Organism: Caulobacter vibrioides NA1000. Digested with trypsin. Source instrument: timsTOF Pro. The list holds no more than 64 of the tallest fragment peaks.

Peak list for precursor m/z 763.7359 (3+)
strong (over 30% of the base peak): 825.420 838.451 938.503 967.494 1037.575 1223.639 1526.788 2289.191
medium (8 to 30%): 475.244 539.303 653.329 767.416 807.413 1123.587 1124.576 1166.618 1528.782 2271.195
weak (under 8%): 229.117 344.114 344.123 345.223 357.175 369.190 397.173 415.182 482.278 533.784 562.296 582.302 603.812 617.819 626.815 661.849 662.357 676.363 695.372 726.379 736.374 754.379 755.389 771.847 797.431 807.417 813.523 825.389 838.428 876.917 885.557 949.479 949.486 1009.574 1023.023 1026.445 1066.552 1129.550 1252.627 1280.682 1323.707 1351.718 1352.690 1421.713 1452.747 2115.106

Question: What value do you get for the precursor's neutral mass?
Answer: 2288.186 Da, obtained as 3 × (m/z − 1.00728).

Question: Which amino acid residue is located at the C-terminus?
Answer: R, arginine.

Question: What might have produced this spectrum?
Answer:
1. RPAGEAATALVEGVEALDGHVAR (confidence 99%)

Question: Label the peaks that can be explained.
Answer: 229.12 is internal VE; 345.22 is y3+; 357.18 is internal GVEA; 415.18 is internal EGVE; 475.24 is y9-H2O++; 482.28 is y4+; 533.78 is y10++; 539.30 is y5+; 562.30 is y11++; 582.30 is b6+; 603.81 is b13-NH3++; 617.82 is y12-H2O++; 626.82 is y12++; 653.33 is b7+; 661.85 is b14++; 662.36 is b14++ 13C; 726.38 is b15++; 736.37 is b8-H2O+; 754.38 is b8+; 767.42 is y7+; 797.43 is a9+; 807.41 is b9-H2O+; 825.42 is b9+; 838.45 is y8+; 938.50 is b10+; 949.49 is y9-H2O+; 967.49 is y9+; 1009.57 is a11+; 1037.58 is b11+; 1066.55 is y10+; 1123.59 is y11+; 1166.62 is b12+; 1223.64 is b13+; 1252.63 is y12+; 2115.11 is b22+; 2289.19 is prec+

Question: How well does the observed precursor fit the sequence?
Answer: By calculation the m/z is 763.7364, which means an error of -0.6 ppm.